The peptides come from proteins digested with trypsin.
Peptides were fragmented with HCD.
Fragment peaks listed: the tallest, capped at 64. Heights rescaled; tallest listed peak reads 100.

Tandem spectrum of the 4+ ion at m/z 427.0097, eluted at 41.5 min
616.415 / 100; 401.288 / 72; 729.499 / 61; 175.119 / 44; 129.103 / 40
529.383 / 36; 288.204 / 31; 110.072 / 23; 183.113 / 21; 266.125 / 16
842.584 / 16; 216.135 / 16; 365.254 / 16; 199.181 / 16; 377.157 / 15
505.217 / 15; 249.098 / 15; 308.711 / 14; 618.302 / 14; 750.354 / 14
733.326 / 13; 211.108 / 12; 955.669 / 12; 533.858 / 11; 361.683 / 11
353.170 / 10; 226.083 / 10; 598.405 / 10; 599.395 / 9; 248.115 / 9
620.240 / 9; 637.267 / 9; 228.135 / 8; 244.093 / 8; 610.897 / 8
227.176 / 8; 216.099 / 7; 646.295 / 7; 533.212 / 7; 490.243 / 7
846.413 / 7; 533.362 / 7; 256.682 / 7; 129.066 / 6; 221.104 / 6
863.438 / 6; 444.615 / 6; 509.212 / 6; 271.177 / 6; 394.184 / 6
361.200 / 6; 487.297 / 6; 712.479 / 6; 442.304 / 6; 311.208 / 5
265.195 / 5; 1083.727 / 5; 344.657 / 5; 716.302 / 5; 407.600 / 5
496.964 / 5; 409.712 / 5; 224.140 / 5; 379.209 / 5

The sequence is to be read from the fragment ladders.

With a charge of 4+, the precursor at m/z 427.0097 amounts to 1704.010 Da as a neutral molecule.

Take water plus a proton (19.018) as the start and read the y series from the C-terminus:
y1 175.119: +156.101 = R
y2 288.204: +113.085 = L/I
y3 401.288: +113.084 = L/I
y4 529.383: +128.095 = K
y5 616.415: +87.032 = S
y6 729.499: +113.084 = L/I
y7 842.584: +113.085 = L/I
y8 955.669: +113.085 = L/I
y9 1083.727: +128.058 = Q
From the final y ion to the whole peptide (MH+): 621.29 = a gap of unknown composition

We read the b series from the N-terminus, starting from a proton (1.007):
b2 228.135: +227.128 = perhaps A + R, or L/I + N, or Q + V (order unknown)
b? 750.354: +522.219 = a gap of unknown composition
b? 863.438: +113.084 = L/I

The complement of y 1083.727 lies 394.16 from b 228.135: a gap of unknown composition

So far the sequence reads (227.128 Da)(394.16 Da)QLLLSKLLR, with masses in place of the unread parts. I and L are not distinguished.

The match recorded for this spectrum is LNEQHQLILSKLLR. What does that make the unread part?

LN accounts for the 227.128 gap (calc. 227.127).
EQH accounts for the 394.16 gap (calc. 394.160).
Calculated mass 1704.005 Da; observed 1704.010 Da.

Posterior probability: 99%
Fragment ions:
175.119 y1
288.204 y2
401.288 y3
529.383 y4
265.195 y4(2+)
616.415 y5
308.711 y5(2+)
729.499 y6
365.254 y6(2+)
842.584 y7
955.669 y8
1083.727 y9
610.897 y10(2+)
407.600 y10(3+)
228.135 b2
750.354 b6
863.438 b7
271.177 y2-NH3
256.682 y4-NH3(2+)
598.405 y5-H2O
599.395 y5-NH3
712.479 y6-NH3
533.362 y9-H2O(2+)
533.858 y9-NH3(2+)
211.108 b2-NH3
733.326 b6-NH3
846.413 b7-NH3
199.181 int LI-CO
216.099 int NE-CO
216.135 int SK
226.083 int NE-H2O
227.176 int LI
244.093 int NE
266.125 int QH
379.209 int HQL
394.184 int QHQ
442.304 int ILSK
509.212 int NEQH
110.072 imm H